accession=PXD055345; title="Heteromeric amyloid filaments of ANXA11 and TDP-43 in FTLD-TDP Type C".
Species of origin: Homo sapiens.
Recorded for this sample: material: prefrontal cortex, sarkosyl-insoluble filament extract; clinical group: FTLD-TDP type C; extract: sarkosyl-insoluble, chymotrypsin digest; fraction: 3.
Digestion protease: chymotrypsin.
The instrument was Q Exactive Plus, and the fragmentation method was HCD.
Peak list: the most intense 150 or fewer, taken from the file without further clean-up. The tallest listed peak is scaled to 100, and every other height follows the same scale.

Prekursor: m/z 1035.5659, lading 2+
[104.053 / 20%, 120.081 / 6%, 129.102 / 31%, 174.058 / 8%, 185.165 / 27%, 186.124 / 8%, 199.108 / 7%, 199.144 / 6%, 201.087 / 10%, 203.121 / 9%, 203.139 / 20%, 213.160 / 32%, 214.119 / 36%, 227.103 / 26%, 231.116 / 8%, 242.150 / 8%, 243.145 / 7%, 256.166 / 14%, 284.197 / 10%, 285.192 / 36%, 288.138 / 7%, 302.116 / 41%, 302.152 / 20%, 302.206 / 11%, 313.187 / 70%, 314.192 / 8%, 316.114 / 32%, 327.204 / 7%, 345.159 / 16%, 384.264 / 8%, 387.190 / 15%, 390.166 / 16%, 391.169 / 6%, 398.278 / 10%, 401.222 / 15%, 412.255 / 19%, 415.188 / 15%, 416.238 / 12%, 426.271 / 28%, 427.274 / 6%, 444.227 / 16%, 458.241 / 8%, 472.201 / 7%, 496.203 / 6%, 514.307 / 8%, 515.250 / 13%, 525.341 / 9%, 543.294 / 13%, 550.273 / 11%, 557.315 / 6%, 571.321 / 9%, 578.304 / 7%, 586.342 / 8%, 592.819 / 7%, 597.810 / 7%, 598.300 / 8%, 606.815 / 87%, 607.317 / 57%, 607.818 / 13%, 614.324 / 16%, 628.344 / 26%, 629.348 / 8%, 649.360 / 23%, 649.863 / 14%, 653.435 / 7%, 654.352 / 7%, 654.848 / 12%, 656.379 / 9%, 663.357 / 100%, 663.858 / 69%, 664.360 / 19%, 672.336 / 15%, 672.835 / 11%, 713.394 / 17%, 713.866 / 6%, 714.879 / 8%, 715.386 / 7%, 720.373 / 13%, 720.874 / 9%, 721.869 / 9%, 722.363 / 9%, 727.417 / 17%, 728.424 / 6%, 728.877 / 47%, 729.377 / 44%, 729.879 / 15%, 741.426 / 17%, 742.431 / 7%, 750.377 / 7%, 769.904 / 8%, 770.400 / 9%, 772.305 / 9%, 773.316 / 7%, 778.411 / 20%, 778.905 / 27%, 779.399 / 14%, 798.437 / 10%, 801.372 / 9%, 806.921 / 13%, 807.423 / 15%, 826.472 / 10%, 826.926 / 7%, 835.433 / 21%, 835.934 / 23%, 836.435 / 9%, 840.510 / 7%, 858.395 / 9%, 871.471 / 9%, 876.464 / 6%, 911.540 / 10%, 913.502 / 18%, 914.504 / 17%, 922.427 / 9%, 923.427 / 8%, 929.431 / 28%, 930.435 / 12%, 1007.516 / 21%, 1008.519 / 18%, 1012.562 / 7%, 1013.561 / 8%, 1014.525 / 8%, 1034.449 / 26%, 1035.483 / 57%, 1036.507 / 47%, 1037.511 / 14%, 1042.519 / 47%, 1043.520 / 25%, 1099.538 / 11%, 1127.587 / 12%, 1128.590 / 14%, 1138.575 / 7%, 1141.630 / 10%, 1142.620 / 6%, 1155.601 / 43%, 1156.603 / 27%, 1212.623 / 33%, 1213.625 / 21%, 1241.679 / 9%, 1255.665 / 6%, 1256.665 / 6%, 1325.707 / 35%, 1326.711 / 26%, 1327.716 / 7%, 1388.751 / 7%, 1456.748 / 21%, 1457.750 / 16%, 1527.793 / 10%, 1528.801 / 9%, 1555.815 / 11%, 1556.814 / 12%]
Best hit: AEDVGSNKGAIIGLMVGGVVIA (confidence 0.99)
Precursor mass error: -0.9 ppm | Cleavages seen: 16 of 21 | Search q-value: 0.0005 | Order not fixed by the main ion series: A1-E2, V4-G5, S6-K8, I21-A22
Peak identities: 203.139 y2, 302.206 y3, 201.087 b2, 316.114 b3, 472.201 b5, 801.372 b8, 858.395 b9, 929.431 b10, 1042.519 b11, 1155.601 b12, 578.304 b12++, 1212.623 b13, 606.815 b13++, 1325.707 b14, 663.357 b14++, 1456.748 b15, 728.877 b15++, 1555.815 b16, 778.411 b16++, 806.921 b17++, 835.433 b18++, 284.197 y3-H2O, 1138.575 b12-NH3, 597.810 b13-H2O++, 598.300 b13-NH3++, 654.352 b14-H2O++, 654.848 b14-NH3++, 769.904 b16-NH3++, 826.926 b18-NH3++, 1014.525 a11, 214.119 int VGG, 242.150 int GAI, 256.166 int GVV, 288.138 int MVG, 302.152 int GLM, 313.187 int VGGV, 345.159 int MVGG, 401.222 int GLMV, 104.053 imm(M), 314.192 int VGGV 13C, 607.317 b13++ 13C, 607.818 b13++ 13C2, 663.858 b14++ 13C, 664.360 b14++ 13C2, 729.377 b15++ 13C, 729.879 b15++ 13C2, 770.400 b16-NH3++ 13C, 807.423 b17++ 13C, 835.934 b18++ 13C, 836.435 b18++ 13C2, 930.435 b10 13C, 1043.520 b11 13C, 1156.603 b12 13C, 1213.625 b13 13C, 1326.711 b14 13C, 1327.716 b14 13C2, 1457.750 b15 13C, 1556.814 b16 13C